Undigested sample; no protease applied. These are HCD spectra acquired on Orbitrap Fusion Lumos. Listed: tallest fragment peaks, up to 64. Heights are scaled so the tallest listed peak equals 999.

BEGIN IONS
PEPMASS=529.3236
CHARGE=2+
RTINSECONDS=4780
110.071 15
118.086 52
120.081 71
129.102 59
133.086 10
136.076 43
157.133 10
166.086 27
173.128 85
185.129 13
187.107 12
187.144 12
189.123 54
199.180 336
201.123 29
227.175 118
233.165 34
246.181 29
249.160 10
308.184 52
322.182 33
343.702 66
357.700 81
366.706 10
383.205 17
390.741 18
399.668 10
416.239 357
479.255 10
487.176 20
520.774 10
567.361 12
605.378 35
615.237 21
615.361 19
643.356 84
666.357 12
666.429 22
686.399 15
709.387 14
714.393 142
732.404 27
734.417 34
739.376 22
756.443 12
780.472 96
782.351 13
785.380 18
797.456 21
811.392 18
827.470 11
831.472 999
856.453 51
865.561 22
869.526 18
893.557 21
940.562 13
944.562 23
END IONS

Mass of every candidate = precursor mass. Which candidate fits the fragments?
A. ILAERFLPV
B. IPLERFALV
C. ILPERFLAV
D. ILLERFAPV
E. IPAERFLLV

Best fit: C

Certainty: high, 99%
What each peak is:
831.472: y7
416.239: y7^2
199.180: a2
714.393: internal-PERFLA
227.175: b2
643.356: internal-PERFL
120.081: imm(F)
189.123: y2
118.086: y1
605.378: y5
734.417: y6
944.562: y8
869.526: b7
383.205: internal-PER
940.562: b8
185.129: internal-LA
756.443: b6
157.133: internal-LA-28
Likely interfering peptide: ISRPIVNLF [z=2] - y1 166.086, b2 201.123, b5 567.361, b6 666.429, b7 780.472, b8 893.557